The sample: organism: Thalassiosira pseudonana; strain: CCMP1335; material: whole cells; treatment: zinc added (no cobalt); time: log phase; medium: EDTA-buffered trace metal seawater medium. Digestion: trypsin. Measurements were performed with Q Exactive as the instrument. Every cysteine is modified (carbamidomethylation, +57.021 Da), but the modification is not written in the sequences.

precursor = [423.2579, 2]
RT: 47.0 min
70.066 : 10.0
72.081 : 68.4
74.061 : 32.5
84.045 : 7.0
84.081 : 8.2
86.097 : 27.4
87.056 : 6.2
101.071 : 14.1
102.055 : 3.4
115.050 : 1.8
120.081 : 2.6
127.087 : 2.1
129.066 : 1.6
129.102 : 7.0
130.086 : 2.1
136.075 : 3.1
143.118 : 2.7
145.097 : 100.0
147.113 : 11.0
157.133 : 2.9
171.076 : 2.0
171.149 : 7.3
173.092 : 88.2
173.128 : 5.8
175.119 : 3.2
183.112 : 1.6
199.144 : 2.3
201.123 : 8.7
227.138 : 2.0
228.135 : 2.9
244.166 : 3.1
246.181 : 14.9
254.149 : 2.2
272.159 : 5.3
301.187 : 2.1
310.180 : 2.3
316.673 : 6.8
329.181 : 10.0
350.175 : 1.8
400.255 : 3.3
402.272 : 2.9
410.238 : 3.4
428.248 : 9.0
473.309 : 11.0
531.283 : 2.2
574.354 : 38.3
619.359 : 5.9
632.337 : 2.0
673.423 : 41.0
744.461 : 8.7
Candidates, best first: {"TAVTAGVVK": "firm, 99%"}
PTMs: none; Share of listed intensity explained: 81%; Source protein: fructose-bisphosphate aldolase (THAPSDRAFT_270288, B8C631); Neutral mass: 844.501 Da; Residues whose order the peaks leave open: G6-V7
Fragment matches:
72.081	Imm-V
74.061	a1
84.081	Imm-K-17
101.071	int(AG-28)
129.066	int(AG)
129.102	y1-18
130.086	y1-17
145.097	a2
147.113	y1
171.149	int(VV-28)
173.092	b2
173.128	int(VT-28)
183.112	int(VT-18)
199.144	int(VV)
201.123	int(VT)
228.135	int(AGV)
244.166	a3
246.181	y2
254.149	b3-18
272.159	b3
329.181	int(VTAG)
402.272	y4
473.309	y5
574.354	y6
673.423	y7
744.461	y8